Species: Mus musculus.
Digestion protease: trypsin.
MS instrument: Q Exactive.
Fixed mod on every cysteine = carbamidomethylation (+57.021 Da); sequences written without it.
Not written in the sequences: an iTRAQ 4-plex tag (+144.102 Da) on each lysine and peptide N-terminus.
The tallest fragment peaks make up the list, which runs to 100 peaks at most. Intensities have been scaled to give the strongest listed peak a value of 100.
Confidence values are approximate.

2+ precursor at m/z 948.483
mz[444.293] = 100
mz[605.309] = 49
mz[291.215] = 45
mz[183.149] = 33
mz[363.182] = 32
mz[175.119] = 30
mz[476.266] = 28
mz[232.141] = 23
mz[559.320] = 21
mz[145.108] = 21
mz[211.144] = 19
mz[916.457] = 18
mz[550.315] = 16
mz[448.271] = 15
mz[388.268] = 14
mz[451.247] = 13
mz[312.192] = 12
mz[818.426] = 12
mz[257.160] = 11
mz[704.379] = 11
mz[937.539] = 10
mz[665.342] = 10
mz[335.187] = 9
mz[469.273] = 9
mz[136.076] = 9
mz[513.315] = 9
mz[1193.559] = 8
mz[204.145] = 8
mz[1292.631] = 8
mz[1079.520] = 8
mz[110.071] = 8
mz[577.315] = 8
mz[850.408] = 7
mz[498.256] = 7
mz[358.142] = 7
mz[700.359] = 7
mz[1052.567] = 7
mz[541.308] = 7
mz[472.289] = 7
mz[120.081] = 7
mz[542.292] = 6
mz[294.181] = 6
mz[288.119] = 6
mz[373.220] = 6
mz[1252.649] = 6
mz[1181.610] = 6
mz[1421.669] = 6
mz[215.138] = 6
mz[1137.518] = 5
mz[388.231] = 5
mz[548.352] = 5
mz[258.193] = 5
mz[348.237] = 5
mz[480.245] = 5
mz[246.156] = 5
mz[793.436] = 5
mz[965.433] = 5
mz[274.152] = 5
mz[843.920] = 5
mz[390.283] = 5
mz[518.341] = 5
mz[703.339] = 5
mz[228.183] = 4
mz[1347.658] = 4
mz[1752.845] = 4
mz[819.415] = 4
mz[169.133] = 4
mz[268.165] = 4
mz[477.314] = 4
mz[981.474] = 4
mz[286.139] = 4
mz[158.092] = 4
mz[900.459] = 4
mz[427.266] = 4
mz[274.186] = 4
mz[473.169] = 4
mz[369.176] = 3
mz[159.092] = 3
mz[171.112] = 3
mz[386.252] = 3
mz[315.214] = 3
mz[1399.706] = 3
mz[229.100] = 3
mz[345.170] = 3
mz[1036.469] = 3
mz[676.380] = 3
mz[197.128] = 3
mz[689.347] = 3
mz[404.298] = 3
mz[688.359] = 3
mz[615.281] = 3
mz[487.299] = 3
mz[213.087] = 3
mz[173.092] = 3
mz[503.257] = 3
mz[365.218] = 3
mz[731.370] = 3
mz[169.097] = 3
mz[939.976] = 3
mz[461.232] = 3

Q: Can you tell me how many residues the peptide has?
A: The peptide has 15 residues.

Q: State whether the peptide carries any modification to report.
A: The answer is no.

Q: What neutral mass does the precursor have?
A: M = (m/z − 1.00728) × 2 = 1894.951 Da.

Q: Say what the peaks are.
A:
- y4, 444.293
- b4, 605.309
- b2, 363.182
- y1, 175.119
- b3, 476.266
- b1, 232.141
- cleaved tag, 145.108
- a3, 448.271
- b6, 818.426
- y2-NH3, 257.160
- b5, 704.379
- a2, 335.187
- Y immonium, 136.076
- a1, 204.145
- a4, 577.315
- int. PME, 358.142
- y5-NH3, 541.308
- y1-NH3, 158.092
- y4-NH3, 427.266
- y2, 274.186
- b2-H2O, 345.170
- a5, 676.380

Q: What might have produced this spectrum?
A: SMLEVNYPMENGIVR (high, 90%)

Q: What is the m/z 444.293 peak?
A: Identity of m/z 444.293: y4 - the last 4 residues (GIVR), charge 1+.

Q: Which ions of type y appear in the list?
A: y1, y2 and y4.